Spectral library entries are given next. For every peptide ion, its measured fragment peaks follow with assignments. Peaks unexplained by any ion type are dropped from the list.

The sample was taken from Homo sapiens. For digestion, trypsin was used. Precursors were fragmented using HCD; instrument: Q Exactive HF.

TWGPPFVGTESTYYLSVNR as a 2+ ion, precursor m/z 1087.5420
• 155.083  12 <int GP>
• 175.120  16 <y1>
• 252.137  8 <int GPP>
• 260.142  10 <a2>
• 288.135  5 <b2>
• 289.161  6 <y2>
• 345.157  5 <b3>
• 399.205  12 <int GPPF>
• 475.266  15 <y4>
• 498.274  19 <int PPFVG>
• 588.354  8 <y5>
• 668.311  5 <b6-H2O>
• 686.343  6 <b6>
• 751.411  12 <y6>
• 767.385  10 <b7-H2O>
• 785.397  10 <b7>
• 906.449  9 <y16-H2O²⁺>
• 915.458  94 <y16²⁺>
• 935.461  5 <y17-NH3²⁺>
• 943.968  7 <y17²⁺>
• 944.462  12 <y17²⁺+i>
• 1015.521  9 <y8>
• 1078.541  6 <precursor-H2O²⁺>
• 1102.556  19 <y9>
• 1231.607  16 <y10>
• 1332.657  15 <y11>
• 1371.649  7 <y12-H2O>
• 1389.661  100 <y12>
• 1488.719  27 <y13>
• 1635.781  11 <y14>
• 1732.828  34 <y15>
• 1886.896  10 <y17>
Confidence: secure, 99%

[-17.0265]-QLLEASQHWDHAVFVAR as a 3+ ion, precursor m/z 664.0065
• 159.092  37 <W immonium>
• 175.120  64 <y1>
• 197.129  36 <a2>
• 310.214  21 <a3>
• 338.210  62 <b3>
• 492.297  51 <y4>
• 591.367  58 <y5>
• 619.320  79 <y10²⁺>
• 674.834  24 <y11-NH3²⁺>
• 726.864  65 <y12²⁺>
• 753.377  20 <b7>
• 762.379  100 <y13²⁺>
• 799.471  51 <y7>
• 817.898  45 <y14-H2O²⁺>
• 826.897  60 <y14²⁺>
• 883.444  20 <y15²⁺>
• 914.489  58 <y8>
• 1100.577  70 <y9>
Confidence: secure, 99%

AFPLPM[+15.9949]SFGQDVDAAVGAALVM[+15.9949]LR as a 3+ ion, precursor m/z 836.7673
• 175.120  14 <y1>
• 183.150  11 <int PL-CO>
• 191.119  6 <a2>
• 211.145  10 <int PL>
• 219.114  7 <b2>
• 288.204  6 <y2>
• 316.167  29 <b3>
• 401.255  8 <a4>
• 429.255  22 <b4>
• 435.243  10 <y3>
• 455.237  7 <int PLPM[+15.9949]>
• 470.308  8 <y4-CH4SO>
• 534.309  25 <y4>
• 647.390  21 <y5>
• 673.342  11 <b6>
• 718.430  25 <y6>
• 782.496  51 <y8-CH4SO>
• 789.474  16 <y7>
• 846.481  100 <y8>
• 881.560  14 <y9-CH4SO>
• 907.453  11 <b8>
• 945.552  21 <y9>
• 1092.539  7 <b10>
• 1202.637  6 <y12>
• 1207.568  13 <b11>
• 1421.643  7 <b13>
• 1563.704  8 <b15>
Confidence: secure, 99%

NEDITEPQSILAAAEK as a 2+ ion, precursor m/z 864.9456
• 201.124  7 <int SI>
• 216.100  15 <a2>
• 227.068  8 <b2-NH3>
• 244.094  64 <b2>
• 341.113  6 <b3-H2O>
• 342.097  9 <b3-NH3>
• 347.196  6 <y3>
• 359.121  84 <b3>
• 418.229  10 <y4>
• 444.210  7 <a4>
• 472.208  12 <b4>
• 489.269  16 <y5>
• 514.294  10 <y10²⁺>
• 555.245  9 <b5-H2O>
• 573.258  7 <b5>
• 602.353  16 <y6>
• 684.291  8 <b6-H2O>
• 802.471  10 <y8>
• 1027.582  100 <y10>
• 1156.630  17 <y11>
• 1257.684  42 <y12>
• 1485.768  8 <y14>
Confidence: secure, 99%

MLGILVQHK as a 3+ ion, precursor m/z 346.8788
• 72.082  22 <V immonium>
• 74.061  3 <y1²⁺>
• 84.046  5 <Q-NH3 immonium>
• 84.082  10 <K-NH3 immonium>
• 86.097  100 <L/I immonium>
• 101.072  3 <Q immonium>
• 104.054  39 <M immonium>
• 110.072  9 <H immonium>
• 129.102  8 <y1-H2O>
• 130.088  4 <y1-NH3>
• 143.118  30 <int LG-CO>
• 147.114  9 <y1>
• 171.114  11 <int LG>
• 199.181  3 <int IL-CO>
• 217.138  23 <a2>
• 227.176  2 <int IL>
• 245.131  3 <b2>
• 266.164  4 <y2-H2O>
• 284.175  13 <y2>
• 302.153  2 <b3>
• 312.700  4 <y5²⁺>
• 369.236  2 <y6²⁺>
• 394.222  5 <y3-H2O>
• 395.208  7 <y3-NH3>
• 397.751  4 <y7²⁺>
• 412.234  5 <y3>
• 454.297  3 <y8²⁺>
• 511.303  13 <y4>
• 624.386  19 <y5>
• 794.497  5 <y7>
Confidence: secure, 99%

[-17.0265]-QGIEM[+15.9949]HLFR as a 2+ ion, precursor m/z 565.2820
• 84.045  10 <a1>
• 86.097  100 <L/I immonium>
• 101.071  5 <Q immonium>
• 102.056  16 <E immonium>
• 110.072  16 <H immonium>
• 120.081  38 <F immonium>
• 158.093  5 <y1-NH3>
• 175.120  36 <y1>
• 254.154  7 <a3>
• 282.146  4 <b3>
• 322.191  14 <y2>
• 360.188  5 <y5²⁺>
• 435.277  10 <y3>
• 533.279  26 <precursor-CH4SO²⁺>
• 572.334  14 <y4>
• 655.367  8 <y5-CH4SO>
Confidence: secure, 99%